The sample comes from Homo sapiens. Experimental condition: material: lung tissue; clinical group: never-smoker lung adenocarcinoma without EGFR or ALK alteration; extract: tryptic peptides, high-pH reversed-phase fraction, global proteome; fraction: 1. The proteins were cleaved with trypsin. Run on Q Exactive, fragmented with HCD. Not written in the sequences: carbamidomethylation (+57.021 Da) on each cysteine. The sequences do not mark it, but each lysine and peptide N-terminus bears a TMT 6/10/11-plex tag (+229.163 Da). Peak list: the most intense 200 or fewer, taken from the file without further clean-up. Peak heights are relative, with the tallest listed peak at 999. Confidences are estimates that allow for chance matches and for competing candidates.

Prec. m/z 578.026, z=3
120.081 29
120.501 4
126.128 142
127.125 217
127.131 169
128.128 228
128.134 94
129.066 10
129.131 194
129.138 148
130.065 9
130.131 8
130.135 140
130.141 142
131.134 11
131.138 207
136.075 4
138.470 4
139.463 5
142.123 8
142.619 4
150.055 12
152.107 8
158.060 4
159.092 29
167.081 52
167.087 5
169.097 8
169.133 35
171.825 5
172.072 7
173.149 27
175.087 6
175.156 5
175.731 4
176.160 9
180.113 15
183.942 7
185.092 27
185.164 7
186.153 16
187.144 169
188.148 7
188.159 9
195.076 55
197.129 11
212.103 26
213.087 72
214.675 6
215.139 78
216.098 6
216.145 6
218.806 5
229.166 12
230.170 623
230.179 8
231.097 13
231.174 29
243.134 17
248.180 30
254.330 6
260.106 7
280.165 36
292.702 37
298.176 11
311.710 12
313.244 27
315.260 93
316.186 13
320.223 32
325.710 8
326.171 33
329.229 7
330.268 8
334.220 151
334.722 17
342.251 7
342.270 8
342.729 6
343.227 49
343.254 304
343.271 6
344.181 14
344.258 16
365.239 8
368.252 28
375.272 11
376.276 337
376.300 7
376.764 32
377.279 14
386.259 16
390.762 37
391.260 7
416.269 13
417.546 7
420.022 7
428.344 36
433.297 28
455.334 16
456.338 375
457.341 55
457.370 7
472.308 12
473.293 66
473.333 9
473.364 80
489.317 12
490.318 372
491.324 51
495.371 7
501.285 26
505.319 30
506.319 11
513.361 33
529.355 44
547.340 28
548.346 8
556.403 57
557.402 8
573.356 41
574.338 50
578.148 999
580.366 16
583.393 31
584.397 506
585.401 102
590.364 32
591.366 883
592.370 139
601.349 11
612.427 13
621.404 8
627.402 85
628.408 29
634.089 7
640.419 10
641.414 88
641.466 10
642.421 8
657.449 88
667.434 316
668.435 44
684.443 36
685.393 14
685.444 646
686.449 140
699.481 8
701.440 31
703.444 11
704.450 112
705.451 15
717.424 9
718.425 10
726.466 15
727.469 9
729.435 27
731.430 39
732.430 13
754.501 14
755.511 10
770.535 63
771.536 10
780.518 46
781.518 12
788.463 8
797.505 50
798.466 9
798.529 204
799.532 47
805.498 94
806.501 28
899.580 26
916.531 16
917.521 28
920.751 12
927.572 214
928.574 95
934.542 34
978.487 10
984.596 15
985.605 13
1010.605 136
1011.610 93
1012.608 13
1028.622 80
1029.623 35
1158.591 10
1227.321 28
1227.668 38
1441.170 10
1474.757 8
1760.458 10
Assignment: LLQTLETITNK
P(correct): 99%
Alternatives: nothing close
Modifications: only the fixed ones; Molecular formula: C72[13C]8H140N16[15N]2O23; Monoisotopic mass: 1731.0548 Da; Backbone bonds with an ion: 10 of 10; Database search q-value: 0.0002; Species: Homo sapiens; Residues the ladder does not order: none
Fragment matches: 376.276 = y1, 490.318 = y2, 591.366 = y3, 704.450 = y4, 805.498 = y5, 934.542 = y6, 343.254 = b1, 456.338 = b2, 584.397 = b3, 685.444 = b4, 798.529 = b5, 927.572 = b6, 1028.622 = b7, 472.308 = y2-H2O, 473.293 = y2-NH3, 573.356 = y3-H2O, 574.338 = y3-NH3, 916.531 = y6-H2O, 917.521 = y6-NH3, 667.434 = b4-H2O, 780.518 = b5-H2O, 1010.605 = b7-H2O, 315.260 = a1, 428.344 = a2, 556.403 = a3, 657.449 = a4, 770.535 = a5, 899.580 = a6, 187.144 = internal-TL-CO, 197.129 = internal-TL-H2O, 213.087 = internal-ET-H2O, 215.139 = internal-TL, 216.098 = internal-TN, 231.097 = internal-ET, 243.134 = internal-LE, 298.176 = internal-TIT-H2O, 316.186 = internal-TIT, 326.171 = internal-TLE-H2O, 344.181 = internal-TLE, 230.170 = tag ion, 126.128 = reporter ion, 127.125 = reporter ion, 127.131 = reporter ion, 128.128 = reporter ion, 128.134 = reporter ion, 129.131 = reporter ion, 129.138 = reporter ion, 130.131 = reporter ion, 130.135 = reporter ion, 130.141 = reporter ion, 131.134 = reporter ion, 131.138 = reporter ion, 188.148 = internal-TL-CO iso1, 216.145 = internal-TL iso1, 231.174 = tag ion iso1, 344.258 = b1 iso1, 377.279 = y1 iso1, 457.341 = b2 iso1, 491.324 = y2 iso1, 557.402 = a3 iso1, 585.401 = b3 iso1, 592.370 = y3 iso1, 668.435 = b4-H2O iso1, 686.449 = b4 iso1, 705.451 = y4 iso1, 771.536 = a5 iso1, 781.518 = b5-H2O iso1, 799.532 = b5 iso1, 806.501 = y5 iso1, 928.574 = b6 iso1, 1011.610 = b7-H2O iso1, 1012.608 = b7-H2O iso2, 1029.623 = b7 iso1